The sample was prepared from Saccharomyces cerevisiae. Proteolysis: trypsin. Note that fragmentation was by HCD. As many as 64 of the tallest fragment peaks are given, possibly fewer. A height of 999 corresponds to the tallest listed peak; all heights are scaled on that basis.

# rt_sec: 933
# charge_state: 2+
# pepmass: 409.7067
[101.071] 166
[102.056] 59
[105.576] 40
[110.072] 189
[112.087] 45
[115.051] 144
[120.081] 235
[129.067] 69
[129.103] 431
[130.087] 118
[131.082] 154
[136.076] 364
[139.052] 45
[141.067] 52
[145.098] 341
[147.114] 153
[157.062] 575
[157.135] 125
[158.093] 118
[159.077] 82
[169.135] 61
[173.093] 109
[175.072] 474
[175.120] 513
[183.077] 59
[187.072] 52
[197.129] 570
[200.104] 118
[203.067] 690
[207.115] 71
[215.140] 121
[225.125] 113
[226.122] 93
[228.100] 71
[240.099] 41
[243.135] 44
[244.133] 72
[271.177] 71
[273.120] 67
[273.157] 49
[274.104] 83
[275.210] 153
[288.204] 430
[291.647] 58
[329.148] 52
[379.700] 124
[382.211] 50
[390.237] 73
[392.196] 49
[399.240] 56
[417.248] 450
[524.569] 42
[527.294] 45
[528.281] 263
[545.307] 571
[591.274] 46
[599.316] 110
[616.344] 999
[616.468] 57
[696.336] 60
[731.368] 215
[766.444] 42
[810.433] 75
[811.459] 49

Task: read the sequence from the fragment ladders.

The precursor ion (m/z 409.7067, charge 2+) has a neutral mass of 817.399 Da.

y series, C-terminal end first, starting from the mass of water plus a proton (19.018):
y1 175.120: +156.102 = R
y2 288.204: +113.084 = L/I
y3 417.248: +129.044 = E
y4 545.307: +128.059 = Q
y5 616.344: +71.037 = A
y6 731.368: +115.024 = D
From the last y ion to the intact peptide (MH+): 87.04 = S

Take a proton (1.007) as the start and read the b series from the N-terminus:
b2 203.067: +202.060 = a gap consistent with A + M, or C + V, or D + S
b3 274.104: +71.037 = A

Calculated mass 817.393 Da; matched peptide SDAQEIR. The ladders do not distinguish L from I.

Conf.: firm, 99%
Fragment matches: 175.120 y1, 288.204 y2, 417.248 y3, 545.307 y4, 273.157 y4++, 616.344 y5, 731.368 y6, 203.067 b2, 274.104 b3, 158.093 y1-NH3, 271.177 y2-NH3, 399.240 y3-H2O, 527.294 y4-H2O, 528.281 y4-NH3, 599.316 y5-NH3, 175.072 a2, 159.077 int DA-CO, 187.072 int DA, 200.104 int AQ, 215.140 int EI-CO, 225.125 int EI-H2O, 243.135 int EI, 329.148 int AQE, 101.071 Q immonium, 102.056 E immonium, 112.087 R-NH3 immonium